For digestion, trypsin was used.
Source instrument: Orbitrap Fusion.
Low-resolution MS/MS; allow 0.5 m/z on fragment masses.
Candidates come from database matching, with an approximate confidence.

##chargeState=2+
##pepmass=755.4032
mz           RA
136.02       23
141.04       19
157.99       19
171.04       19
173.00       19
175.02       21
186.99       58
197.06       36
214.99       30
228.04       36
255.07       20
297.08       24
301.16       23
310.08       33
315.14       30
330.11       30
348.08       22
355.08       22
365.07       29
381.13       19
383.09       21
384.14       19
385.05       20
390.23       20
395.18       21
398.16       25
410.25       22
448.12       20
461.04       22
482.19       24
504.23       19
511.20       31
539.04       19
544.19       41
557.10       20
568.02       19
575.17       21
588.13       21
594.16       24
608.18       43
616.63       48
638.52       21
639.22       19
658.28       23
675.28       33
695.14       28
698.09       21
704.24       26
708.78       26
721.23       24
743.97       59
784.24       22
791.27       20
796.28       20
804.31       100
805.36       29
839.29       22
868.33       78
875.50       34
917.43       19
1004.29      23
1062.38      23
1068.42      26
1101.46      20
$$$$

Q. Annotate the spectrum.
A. [(868.33, "y7"), (186.99, "a2"), (608.18, "y5"), (197.06, "b2-H2O"), (310.08, "b3-H2O"), (511.20, "b5-H2O"), (214.99, "b2"), (365.07, "y3"), (1068.42, "y9"), (704.24, "y6-NH3"), (721.23, "y6"), (348.08, "y3-NH3")]

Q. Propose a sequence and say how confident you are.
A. ITLNSIFLNEAM[Oxidation]K, confident, 99%

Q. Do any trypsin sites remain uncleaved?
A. No.

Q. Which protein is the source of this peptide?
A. Methionine synthase (Tery_2492, Q111X5), residues 577 to 589.